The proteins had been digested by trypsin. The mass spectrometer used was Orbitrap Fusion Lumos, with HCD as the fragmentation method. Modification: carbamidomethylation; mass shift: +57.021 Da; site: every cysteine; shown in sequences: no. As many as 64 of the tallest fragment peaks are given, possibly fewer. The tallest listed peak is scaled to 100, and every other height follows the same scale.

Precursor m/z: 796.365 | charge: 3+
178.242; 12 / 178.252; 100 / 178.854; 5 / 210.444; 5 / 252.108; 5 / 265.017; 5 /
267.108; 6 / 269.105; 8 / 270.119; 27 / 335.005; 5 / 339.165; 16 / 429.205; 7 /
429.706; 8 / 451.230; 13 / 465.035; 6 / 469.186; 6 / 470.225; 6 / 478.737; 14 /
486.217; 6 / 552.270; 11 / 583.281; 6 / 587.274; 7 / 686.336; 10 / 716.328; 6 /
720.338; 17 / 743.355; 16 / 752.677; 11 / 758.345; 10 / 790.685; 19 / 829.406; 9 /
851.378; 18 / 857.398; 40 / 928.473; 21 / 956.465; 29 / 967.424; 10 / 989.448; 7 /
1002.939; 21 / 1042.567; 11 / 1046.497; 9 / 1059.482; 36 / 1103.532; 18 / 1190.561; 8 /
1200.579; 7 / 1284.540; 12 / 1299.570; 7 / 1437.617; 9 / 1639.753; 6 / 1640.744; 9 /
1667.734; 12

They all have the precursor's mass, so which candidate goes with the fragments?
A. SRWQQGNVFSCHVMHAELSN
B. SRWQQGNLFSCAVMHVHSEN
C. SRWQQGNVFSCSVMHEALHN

Chosen: C (SRWQQGNVFSCSVMHEALHN).

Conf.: 99%
Ions assigned: 252.108 -> y2-18, 267.108 -> internal HE, 269.105 -> internal MH, 270.119 -> y2, 429.205 -> b7^2, 429.706 -> b7^2 13C, 451.230 -> internal HEAL, 469.186 -> internal MHEA, 470.225 -> b8-17^2, 478.737 -> b8^2, 552.270 -> b9^2, 583.281 -> y5, 587.274 -> b10-17^2, 686.336 -> b5, 720.338 -> y6, 743.355 -> b6, 790.685 -> prec-17^3, 829.406 -> a7, 851.378 -> y7, 857.398 -> b7, 928.473 -> a8, 956.465 -> b8, 967.424 -> b16^2, 1002.939 -> b17^2, 1059.482 -> b18^2, 1103.532 -> b9, 1190.561 -> b10, 1284.540 -> y11, 1437.617 -> b12, 1667.734 -> b14